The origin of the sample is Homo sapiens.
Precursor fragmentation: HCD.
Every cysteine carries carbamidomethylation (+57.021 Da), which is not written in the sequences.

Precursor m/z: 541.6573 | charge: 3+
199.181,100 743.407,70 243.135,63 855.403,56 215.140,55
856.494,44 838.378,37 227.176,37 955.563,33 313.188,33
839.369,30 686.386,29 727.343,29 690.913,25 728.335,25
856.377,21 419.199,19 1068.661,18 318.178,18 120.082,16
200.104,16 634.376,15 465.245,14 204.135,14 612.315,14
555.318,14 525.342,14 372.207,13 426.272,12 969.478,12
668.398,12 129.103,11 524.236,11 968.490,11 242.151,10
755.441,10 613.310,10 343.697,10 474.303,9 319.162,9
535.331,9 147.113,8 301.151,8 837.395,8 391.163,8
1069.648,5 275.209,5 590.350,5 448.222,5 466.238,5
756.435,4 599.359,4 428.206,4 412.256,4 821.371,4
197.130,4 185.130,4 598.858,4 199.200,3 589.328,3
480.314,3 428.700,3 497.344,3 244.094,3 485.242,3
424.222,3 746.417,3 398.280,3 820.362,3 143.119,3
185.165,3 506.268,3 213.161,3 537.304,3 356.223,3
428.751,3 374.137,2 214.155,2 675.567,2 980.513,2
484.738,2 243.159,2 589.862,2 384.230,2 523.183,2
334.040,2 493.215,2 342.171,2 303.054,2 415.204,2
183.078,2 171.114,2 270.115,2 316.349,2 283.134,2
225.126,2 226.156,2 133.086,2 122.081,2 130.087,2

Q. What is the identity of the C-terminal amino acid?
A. K, lysine.

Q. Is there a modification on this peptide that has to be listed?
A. None.

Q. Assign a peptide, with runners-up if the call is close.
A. LEIAQIVLGPDAQKK
Estimated confidence: 99%

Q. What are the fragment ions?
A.
m/z 129.103: y1-H2O
m/z 130.087: y1-NH3
m/z 147.113: y1
m/z 215.140: a2
m/z 225.126: b2-H2O
m/z 243.135: b2
m/z 275.209: y2
m/z 313.188: int IAQ
m/z 343.697: y6++
m/z 356.223: b3
m/z 372.207: y7++
m/z 412.256: int AQIV
m/z 426.272: int IAQI
m/z 428.751: y8++
m/z 474.303: y4
m/z 537.304: b5-H2O
m/z 555.318: b5
m/z 589.328: y5
m/z 590.350: y11-NH3++
m/z 598.858: y11++
m/z 599.359: y11++ isotope
m/z 634.376: y12++
m/z 668.398: b6
m/z 686.386: y6
m/z 690.913: y13++
m/z 743.407: y7
m/z 755.441: y14++
m/z 856.494: y8
m/z 955.563: y9
m/z 1068.661: y10

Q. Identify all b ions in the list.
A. b2, b3, b5 and b6.

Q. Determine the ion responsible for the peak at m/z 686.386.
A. The peak at m/z 686.386 is the ion y6, which here means the last 6 residues (PDAQKK), charge 1+.